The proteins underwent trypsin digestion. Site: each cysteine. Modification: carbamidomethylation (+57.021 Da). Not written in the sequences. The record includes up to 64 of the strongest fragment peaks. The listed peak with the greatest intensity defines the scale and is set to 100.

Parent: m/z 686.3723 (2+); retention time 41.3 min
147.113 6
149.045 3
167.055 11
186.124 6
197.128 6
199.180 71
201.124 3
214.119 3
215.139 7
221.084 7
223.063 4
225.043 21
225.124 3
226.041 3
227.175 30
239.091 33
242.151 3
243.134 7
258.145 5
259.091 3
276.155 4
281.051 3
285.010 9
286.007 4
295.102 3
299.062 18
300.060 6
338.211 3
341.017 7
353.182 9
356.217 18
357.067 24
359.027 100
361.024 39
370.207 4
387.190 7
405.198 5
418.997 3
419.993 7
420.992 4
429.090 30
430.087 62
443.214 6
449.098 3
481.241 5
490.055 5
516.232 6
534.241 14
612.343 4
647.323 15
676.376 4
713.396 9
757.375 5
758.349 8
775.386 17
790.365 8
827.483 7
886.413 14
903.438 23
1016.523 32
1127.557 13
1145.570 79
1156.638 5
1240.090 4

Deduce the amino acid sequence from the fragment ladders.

The precursor ion at m/z 686.3723 carries charge 2+, so its neutral mass is 1370.730 Da.

y series from the C-terminal end, starting value H2O + H+ (19.018):
y1 147.113: +128.095 = K
y2 276.155: +129.042 = E
y3 405.198: +129.043 = E
y4 534.241: +129.043 = E
y5 647.323: +113.082 = L/I
y6 775.386: +128.063 = Q
y7 903.438: +128.052 = Q
y8 1016.523: +113.085 = L/I
y9 1145.570: +129.047 = E
MH+ - last y ion: 226.17 = a mass that would fit L/I + L/I

Stepping through the b ions from the N-terminus, beginning from a proton (1.007):
b2 227.175: +226.168 = a mass that would fit L/I + L/I
b3 356.217: +129.042 = E

The steps fix <226.168>ELQQLEEEK, where a mass stands for residues that they leave open. Any L could be I.

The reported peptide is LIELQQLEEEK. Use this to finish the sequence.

LI accounts for the 226.168 gap (calc. 226.168).
Calculated mass 1370.729 Da; observed 1370.730 Da.

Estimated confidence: very strong, 99%
Peaks accounted for:
147.113 → y1
276.155 → y2
405.198 → y3
534.241 → y4
647.323 → y5
775.386 → y6
903.438 → y7
1016.523 → y8
1145.570 → y9
227.175 → b2
356.217 → b3
258.145 → y2-H2O
387.190 → y3-H2O
516.232 → y4-H2O
757.375 → y6-H2O
758.349 → y6-NH3
886.413 → y7-NH3
443.214 → y7-H2O²⁺
1127.557 → y9-H2O
338.211 → b3-H2O
199.180 → a2
215.139 → IE-CO internal
225.124 → IE-H2O internal
242.151 → LQ internal
243.134 → IE internal
259.091 → EE internal
370.207 → LQQ internal